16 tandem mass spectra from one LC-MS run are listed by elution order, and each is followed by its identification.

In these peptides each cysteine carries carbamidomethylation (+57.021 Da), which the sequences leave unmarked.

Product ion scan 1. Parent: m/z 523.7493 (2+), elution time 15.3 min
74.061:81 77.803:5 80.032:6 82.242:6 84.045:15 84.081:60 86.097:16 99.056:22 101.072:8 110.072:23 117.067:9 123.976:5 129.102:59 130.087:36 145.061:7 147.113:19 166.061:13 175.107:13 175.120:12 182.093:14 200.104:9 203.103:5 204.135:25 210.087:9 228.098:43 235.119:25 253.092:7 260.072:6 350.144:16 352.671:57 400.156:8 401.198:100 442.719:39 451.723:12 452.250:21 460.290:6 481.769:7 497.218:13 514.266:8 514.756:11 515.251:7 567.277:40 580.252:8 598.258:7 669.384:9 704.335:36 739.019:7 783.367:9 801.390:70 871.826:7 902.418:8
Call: GSTPHDFTGK - near certain
Peaks accounted for:
74.061: imm(T)
84.081: imm(K-NH3)
110.072: imm(H)
117.067: a2
129.102: y1-H2O
130.087: y1-NH3
145.061: b2
147.113: y1
204.135: y2
228.098: b3-H2O
235.119: int. PH
253.092: int. HD
350.144: int. PHD
352.671: y6++
401.198: y7++
442.719: y8-H2O++
451.723: y8++
452.250: y4
497.218: int. PHDF
567.277: y5
598.258: int. PHDFT
704.335: y6
801.390: y7

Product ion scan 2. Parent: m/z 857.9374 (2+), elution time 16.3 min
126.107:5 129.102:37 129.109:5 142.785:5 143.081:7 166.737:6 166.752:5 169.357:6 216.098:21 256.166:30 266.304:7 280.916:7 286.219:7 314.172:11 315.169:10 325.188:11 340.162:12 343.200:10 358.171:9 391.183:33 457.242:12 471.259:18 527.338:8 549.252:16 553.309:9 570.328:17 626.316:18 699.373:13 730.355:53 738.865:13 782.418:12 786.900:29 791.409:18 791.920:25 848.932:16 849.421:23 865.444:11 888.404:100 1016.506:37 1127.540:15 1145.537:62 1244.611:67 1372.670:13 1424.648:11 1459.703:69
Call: AAISQVEKPNQGTKED - near certain
Peaks accounted for:
143.081: b2
216.098: int. SQ
256.166: b3
315.169: int. SQV
325.188: b4-H2O
340.162: int. PNQ
343.200: b4
391.183: y3
471.259: b5
549.252: y5
553.309: b6-NH3
570.328: b6
699.373: b7
730.355: y13++
782.418: b15-H2O++
786.900: y14++
791.409: b15++
848.932: p-H2O++
849.421: p-NH3++
888.404: y8
1016.506: y9
1127.540: y10-H2O
1145.537: y10
1244.611: y11
1372.670: y12
1459.703: y13

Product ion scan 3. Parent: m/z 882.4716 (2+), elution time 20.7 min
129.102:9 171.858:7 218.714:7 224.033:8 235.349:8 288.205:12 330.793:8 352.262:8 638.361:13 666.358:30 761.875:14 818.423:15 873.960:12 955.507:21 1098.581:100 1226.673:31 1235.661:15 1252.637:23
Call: KLASEHPAEVVGEEIR - very likely
Peaks accounted for:
288.205: y2
638.361: a6
666.358: b6
761.875: y14++
818.423: y15++
873.960: p-NH3++
1098.581: y10

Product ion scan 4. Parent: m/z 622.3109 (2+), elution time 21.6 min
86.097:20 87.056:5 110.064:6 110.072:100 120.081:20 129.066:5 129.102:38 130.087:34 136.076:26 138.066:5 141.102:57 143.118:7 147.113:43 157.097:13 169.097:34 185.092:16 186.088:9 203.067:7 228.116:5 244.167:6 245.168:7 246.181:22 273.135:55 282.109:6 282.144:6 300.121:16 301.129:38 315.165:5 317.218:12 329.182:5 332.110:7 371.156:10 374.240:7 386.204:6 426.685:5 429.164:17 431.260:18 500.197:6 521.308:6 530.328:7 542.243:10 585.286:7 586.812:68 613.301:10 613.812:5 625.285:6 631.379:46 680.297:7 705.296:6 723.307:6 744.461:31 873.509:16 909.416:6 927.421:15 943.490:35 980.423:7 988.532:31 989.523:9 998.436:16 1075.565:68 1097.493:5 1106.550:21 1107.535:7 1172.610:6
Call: HYGTYTFGAVK - near certain
Peaks accounted for:
110.072: imm(H)
120.081: imm(F)
129.066: int. GA
129.102: y1-H2O
130.087: y1-NH3
136.076: imm(Y)
147.113: y1
246.181: y2
273.135: a2
301.129: b2
317.218: y3
374.240: y4
426.685: b7-H2O++
521.308: y5
613.301: p-H2O++
705.296: b6-H2O
723.307: b6
943.490: y9
980.423: b9-H2O
998.436: b9
1106.550: y10
Likely also present: APSDEITVNAVK/2 at m/z 622.33, with b2 169.097, b4 371.156, y4 431.260, b5 500.197, y5 530.328, y6 631.379, y7 744.461, y8 873.509, y9 988.532, y10 1075.565, y11 1172.610

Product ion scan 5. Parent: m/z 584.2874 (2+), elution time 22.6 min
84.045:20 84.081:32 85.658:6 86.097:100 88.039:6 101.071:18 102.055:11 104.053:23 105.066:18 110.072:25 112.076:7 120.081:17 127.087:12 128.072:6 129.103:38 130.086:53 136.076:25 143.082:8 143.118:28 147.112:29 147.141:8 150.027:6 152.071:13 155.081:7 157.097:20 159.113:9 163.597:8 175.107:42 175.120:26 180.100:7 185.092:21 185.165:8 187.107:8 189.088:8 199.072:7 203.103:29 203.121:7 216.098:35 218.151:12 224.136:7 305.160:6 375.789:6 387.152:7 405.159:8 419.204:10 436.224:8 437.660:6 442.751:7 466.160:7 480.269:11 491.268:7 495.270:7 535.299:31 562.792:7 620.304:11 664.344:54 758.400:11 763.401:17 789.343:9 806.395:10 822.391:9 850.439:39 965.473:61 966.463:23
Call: TTDSVEVNFR - near certain
Peaks accounted for:
84.045: imm(E-H2O)
88.039: imm(D)
102.055: imm(E)
120.081: imm(F)
175.107: a2
175.120: y1
185.092: b2-H2O
203.103: b2
305.160: y2-NH3
387.152: b4-H2O
405.159: b4
419.204: y3-NH3
436.224: y3
535.299: y4
664.344: y5
763.401: y6
850.439: y7
965.473: y8

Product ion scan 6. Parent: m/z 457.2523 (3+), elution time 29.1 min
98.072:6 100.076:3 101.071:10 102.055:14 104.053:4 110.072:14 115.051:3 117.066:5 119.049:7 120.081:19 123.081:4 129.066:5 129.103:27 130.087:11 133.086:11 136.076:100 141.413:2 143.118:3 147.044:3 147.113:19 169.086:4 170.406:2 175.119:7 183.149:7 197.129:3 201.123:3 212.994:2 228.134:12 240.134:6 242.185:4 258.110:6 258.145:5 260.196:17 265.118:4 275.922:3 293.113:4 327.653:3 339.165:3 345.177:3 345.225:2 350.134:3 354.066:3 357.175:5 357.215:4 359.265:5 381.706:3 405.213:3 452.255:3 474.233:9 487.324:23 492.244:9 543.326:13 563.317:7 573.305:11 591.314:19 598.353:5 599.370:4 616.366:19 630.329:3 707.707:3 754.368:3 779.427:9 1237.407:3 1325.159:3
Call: KEFSVYEGAVLK - near certain
Peaks accounted for:
101.071: int. GA-CO
102.055: imm(E)
120.081: imm(F)
129.066: int. GA
129.103: y1-H2O
130.087: y1-NH3
136.076: imm(Y)
147.113: y1
228.134: int. GAV
240.134: b2-H2O
242.185: y2-H2O
258.110: int. EGA
258.145: b2
260.196: y2
265.118: int. YE-CO
293.113: int. YE
350.134: int. YEG
357.175: int. EGAV
359.265: y3
381.706: y7-NH3++
405.213: b3
474.233: b4-H2O
487.324: y5
492.244: b4
563.317: a5
573.305: b5-H2O
591.314: b5
598.353: y6-H2O
616.366: y6
754.368: b6
779.427: y7

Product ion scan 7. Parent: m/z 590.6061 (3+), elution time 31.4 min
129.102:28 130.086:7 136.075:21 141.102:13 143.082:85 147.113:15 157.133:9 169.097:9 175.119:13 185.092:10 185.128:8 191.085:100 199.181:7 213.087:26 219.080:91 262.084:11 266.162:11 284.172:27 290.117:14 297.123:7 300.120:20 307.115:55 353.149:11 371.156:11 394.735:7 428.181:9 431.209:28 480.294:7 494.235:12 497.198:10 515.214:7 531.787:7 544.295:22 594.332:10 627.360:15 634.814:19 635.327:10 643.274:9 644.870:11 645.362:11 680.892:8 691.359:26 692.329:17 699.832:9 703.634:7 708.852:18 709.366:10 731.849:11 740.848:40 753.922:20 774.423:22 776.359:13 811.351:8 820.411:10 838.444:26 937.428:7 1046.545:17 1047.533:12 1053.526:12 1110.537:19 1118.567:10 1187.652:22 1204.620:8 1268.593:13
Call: SMAPDSAGSQFFIM(ox)HK - near certain
Peaks accounted for:
129.102: y1-H2O
130.086: y1-NH3
141.102: int. AP-CO
147.113: y1
169.097: int. AP
185.092: int. PD-CO
191.085: a2
213.087: int. PD
219.080: b2
266.162: y2-H2O
284.172: y2
290.117: b3
300.120: int. PDS
371.156: int. APDS
428.181: int. PDSAG
431.209: y3
480.294: y4-CH4SO
494.235: y13+++
515.214: int. PDSAGS
544.295: y4
627.360: y5-CH4SO
634.814: y11++
691.359: y5
692.329: y12++
708.852: y13-CH4SO++
731.849: y13-H2O++
740.848: y13++
776.359: y14++
838.444: y6
1046.545: y9-CH4SO
1053.526: y8
1110.537: y9
1204.620: y11-CH4SO
1268.593: y11

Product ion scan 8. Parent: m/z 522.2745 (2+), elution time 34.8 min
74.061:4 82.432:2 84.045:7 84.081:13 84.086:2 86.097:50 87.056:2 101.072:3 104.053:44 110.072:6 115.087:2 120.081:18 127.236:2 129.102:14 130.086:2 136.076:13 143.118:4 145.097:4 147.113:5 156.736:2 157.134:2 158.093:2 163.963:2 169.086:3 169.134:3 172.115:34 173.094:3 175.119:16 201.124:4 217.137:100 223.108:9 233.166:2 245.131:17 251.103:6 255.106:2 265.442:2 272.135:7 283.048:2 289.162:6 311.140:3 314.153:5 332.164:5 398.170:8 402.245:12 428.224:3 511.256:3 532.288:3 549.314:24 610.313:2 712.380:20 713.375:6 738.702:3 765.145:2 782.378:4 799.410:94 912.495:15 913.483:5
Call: MLSYFINR - near certain
Peaks accounted for:
86.097: imm(L/I)
87.056: imm(N)
104.053: imm(M)
120.081: imm(F)
136.076: imm(Y)
158.093: y1-NH3
175.119: y1
201.124: int. LS
217.137: a2
223.108: int. SY-CO
245.131: b2
251.103: int. SY
272.135: y2-NH3
289.162: y2
311.140: int. YF
314.153: b3-H2O
332.164: b3
398.170: int. SYF
402.245: y3
511.256: int. LSYF
532.288: y4-NH3
549.314: y4
712.380: y5
782.378: y6-NH3
799.410: y6
912.495: y7

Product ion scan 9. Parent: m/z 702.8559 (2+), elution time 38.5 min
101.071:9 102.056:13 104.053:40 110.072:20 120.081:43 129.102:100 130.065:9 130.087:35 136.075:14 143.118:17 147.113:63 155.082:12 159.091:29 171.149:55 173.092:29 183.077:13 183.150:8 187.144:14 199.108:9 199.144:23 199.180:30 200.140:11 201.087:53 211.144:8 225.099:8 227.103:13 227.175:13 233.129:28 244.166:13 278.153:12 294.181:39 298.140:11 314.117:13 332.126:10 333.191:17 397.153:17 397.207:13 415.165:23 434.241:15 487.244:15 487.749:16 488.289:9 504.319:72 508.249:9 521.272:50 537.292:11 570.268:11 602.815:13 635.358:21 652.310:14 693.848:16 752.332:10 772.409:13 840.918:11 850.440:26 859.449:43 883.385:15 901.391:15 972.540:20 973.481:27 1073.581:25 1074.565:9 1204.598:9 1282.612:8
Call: EAMTISHMPLFK - near certain
Peaks accounted for:
102.056: a1
104.053: imm(M)
110.072: imm(H)
120.081: imm(F)
129.102: y1-H2O
130.087: y1-NH3
147.113: y1
173.092: a2
183.077: b2-H2O
183.150: int. PL-CO
201.087: b2
211.144: int. PL
225.099: int. SH
294.181: y2
314.117: b3-H2O
332.126: b3
415.165: b4-H2O
504.319: y4
537.292: y9++
602.815: y10++
635.358: y5
693.848: p-H2O++
752.332: b7-H2O
859.449: y7
883.385: b8-H2O
901.391: b8
972.540: y8
1073.581: y9

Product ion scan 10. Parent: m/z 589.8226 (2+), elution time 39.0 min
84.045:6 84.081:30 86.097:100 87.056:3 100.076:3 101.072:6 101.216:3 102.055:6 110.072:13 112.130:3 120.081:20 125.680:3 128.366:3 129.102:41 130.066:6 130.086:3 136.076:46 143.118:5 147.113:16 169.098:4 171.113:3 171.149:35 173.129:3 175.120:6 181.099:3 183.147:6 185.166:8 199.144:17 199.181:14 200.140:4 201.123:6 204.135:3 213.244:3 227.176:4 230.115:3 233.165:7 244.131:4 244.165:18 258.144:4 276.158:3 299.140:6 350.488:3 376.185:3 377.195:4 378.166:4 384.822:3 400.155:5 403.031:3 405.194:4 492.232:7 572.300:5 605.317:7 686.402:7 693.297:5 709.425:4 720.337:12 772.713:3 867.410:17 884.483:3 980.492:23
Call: VVLFDISEEK - near certain
Peaks accounted for:
84.045: imm(E-H2O)
84.081: imm(K-NH3)
86.097: imm(L/I)
102.055: imm(E)
120.081: imm(F)
129.102: y1-H2O
130.086: y1-NH3
147.113: y1
171.149: a2
173.129: int. IS-CO
199.144: b2
201.123: int. IS
258.144: y2-H2O
276.158: y2
376.185: int. LFD
405.194: y3
492.232: y4
605.317: y5
720.337: y6
867.410: y7
980.492: y8

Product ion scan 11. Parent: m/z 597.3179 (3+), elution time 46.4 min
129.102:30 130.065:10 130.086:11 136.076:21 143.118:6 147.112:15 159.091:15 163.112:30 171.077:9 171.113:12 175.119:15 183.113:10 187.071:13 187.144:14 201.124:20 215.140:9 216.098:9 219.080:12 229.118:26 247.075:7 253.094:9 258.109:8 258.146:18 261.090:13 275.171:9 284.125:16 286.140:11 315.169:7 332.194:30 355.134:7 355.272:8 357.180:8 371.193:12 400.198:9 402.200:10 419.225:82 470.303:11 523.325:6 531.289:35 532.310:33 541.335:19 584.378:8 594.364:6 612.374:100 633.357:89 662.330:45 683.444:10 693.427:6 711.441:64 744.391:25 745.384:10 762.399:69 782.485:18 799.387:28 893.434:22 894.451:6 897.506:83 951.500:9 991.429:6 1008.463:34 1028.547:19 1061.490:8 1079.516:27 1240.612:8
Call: KLLDAAVADMETISGQK - near certain
Peaks accounted for:
129.102: y1-H2O
130.086: y1-NH3
143.118: int. AV-CO
147.112: y1
171.113: int. AV
183.113: int. IS-H2O
187.071: int. DA
187.144: int. TI-CO
201.124: int. IS
215.140: int. TI
219.080: int. DM-CO
229.118: int. LD
247.075: int. DM
258.109: int. DAA
258.146: y2-NH3
261.090: int. ME
275.171: y2
286.140: int. VAD
315.169: y3-NH3
332.194: y3
355.272: b3
357.180: int. DAAV
371.193: int. LDAA
402.200: y4-NH3
419.225: y4
470.303: b4
523.325: b5-H2O
532.310: y5
541.335: b5
584.378: a6
594.364: b6-H2O
612.374: b6
633.357: y6
683.444: a7
693.427: b7-H2O
711.441: b7
744.391: y7-H2O
762.399: y7
782.485: b8
893.434: y8
897.506: b9
1008.463: y9
1028.547: b10
1061.490: y10-H2O
1079.516: y10

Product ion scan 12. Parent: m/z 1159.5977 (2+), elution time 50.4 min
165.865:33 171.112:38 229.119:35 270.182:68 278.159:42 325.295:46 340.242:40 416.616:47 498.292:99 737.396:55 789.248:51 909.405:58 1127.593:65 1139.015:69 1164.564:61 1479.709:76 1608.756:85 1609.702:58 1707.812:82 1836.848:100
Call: IGVLVEVETDVVNDDIKEM(ox)GK - very likely
Peaks accounted for:
171.112: b2
229.119: int. VE
270.182: b3
1127.593: p-CH4SO++
1164.564: y10
1479.709: y13
1608.756: y14
1707.812: y15
1836.848: y16

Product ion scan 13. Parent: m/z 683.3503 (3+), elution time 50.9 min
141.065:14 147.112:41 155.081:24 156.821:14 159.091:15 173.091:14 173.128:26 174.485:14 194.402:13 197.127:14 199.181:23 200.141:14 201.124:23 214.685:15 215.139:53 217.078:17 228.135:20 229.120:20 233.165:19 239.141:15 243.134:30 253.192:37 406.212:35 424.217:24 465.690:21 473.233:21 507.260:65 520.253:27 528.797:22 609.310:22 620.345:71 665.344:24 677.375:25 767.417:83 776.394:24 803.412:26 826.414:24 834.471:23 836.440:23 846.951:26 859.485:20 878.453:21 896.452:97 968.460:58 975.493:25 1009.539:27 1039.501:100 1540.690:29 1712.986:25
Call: SM(ox)IGHGLGAAGAIEFITCVK - very likely
Peaks accounted for:
147.112: y1
197.127: int. IT-H2O
215.139: int. IT
228.135: int. GLG
243.134: int. IE
406.212: y3
507.260: y4
520.253: b12++
620.345: y5
767.417: y6
878.453: y7-H2O
896.452: y7
968.460: b11
1009.539: y8
1039.501: b12

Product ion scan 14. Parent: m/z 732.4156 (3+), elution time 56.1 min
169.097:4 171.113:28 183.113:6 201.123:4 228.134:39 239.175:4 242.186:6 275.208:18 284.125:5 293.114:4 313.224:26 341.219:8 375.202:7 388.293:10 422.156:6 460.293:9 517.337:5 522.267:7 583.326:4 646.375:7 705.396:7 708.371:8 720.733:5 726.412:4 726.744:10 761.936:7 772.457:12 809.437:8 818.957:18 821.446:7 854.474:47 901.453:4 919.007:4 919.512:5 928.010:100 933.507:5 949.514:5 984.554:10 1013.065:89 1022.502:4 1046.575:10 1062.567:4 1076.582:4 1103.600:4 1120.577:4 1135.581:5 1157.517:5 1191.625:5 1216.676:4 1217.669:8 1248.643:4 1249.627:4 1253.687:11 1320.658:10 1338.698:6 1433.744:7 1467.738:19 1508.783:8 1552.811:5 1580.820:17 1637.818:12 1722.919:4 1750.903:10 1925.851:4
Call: GLGLFANIRPAYLYEELKK - near certain
Peaks accounted for:
169.097: int. PA
171.113: b2
228.134: b3
242.186: int. LK
275.208: y2
293.114: int. YE
313.224: a4
341.219: b4
388.293: y3
422.156: int. YEE
517.337: y4
646.375: y5
705.396: y11++
726.412: p-H2O+++
726.744: p-NH3+++
761.936: y12++
809.437: y6
818.957: y13++
854.474: y14++
919.007: y15-H2O++
919.512: y15-H2O++ iso1
928.010: y15++
984.554: y16++
1013.065: y17++
1253.687: y10

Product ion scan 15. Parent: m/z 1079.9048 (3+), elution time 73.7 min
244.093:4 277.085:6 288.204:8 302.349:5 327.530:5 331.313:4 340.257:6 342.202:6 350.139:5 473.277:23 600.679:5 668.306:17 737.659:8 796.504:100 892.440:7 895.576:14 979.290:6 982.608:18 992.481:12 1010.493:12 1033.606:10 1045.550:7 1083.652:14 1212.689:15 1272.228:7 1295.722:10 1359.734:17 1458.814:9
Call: IVYTCPLYGGTVLQDVVM(ox)ETSVPQIAVLR - very likely
Peaks accounted for:
244.093: int. QD
277.085: int. M(ox)E
288.204: y2
796.504: y7
895.576: y8
982.608: y9
992.481: b8-H2O
1010.493: b8
1083.652: y10
1212.689: y11
1359.734: y12
1458.814: y13

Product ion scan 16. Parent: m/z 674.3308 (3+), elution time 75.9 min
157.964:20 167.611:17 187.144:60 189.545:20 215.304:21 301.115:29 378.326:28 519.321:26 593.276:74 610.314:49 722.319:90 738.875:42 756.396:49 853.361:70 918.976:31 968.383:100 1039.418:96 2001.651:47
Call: TIDQGLQILADMEEAMSR - very likely
Peaks accounted for:
187.144: a2
301.115: int. DQG
593.276: y5
722.319: y6
756.396: b7
853.361: y7
968.383: y8
1039.418: y9

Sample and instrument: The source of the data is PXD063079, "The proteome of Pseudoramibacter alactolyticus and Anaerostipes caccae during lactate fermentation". The study covers Anaerostipes caccae and Pseudoramibacter alactolyticus. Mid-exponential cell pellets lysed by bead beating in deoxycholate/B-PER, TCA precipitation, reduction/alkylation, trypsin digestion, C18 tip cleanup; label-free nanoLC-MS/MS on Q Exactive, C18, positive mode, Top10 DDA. The sample: material: cells; time: mid-exponential phase. Digested with trypsin. MS instrument: Q Exactive | fragmentation: HCD.